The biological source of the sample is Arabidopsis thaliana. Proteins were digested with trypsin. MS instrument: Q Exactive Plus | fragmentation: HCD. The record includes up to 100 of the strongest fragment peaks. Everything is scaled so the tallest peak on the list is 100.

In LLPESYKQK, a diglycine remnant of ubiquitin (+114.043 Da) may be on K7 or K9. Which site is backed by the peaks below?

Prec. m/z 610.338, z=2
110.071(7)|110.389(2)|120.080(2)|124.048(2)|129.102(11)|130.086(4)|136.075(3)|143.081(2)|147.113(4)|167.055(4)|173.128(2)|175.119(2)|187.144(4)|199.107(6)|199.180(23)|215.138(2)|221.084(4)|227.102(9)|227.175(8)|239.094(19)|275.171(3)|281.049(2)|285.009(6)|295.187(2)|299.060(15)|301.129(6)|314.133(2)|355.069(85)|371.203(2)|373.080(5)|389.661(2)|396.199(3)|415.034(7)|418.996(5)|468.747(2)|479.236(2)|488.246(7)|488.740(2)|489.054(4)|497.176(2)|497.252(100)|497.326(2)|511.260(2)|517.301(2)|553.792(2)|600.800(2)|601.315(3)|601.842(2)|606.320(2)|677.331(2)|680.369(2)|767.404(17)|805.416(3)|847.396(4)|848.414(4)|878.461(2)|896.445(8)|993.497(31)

Putting the modification on K7 matches y1 at 147.113 and y2 at 275.171; putting it on K9 does not. site: K7 | peptide: LLPESYK[+114.0429]QK.

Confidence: 99%
Fragment matches:
129.10,y1-H2O
130.09,y1-NH3
136.08,immonium Y
147.11,y1
199.11,int. PE-CO
199.18,a2
227.10,int. PE
227.18,b2
275.17,y2
314.13,int. PES
371.20,int. K[+114.0429]Q
488.25,y7-H2O(2+)
488.74,y7-NH3(2+)
497.25,y7(2+)
553.79,y8(2+)
680.37,y4
767.40,y5
847.40,int. PESYK[+114.0429]Q
896.45,y6
993.50,y7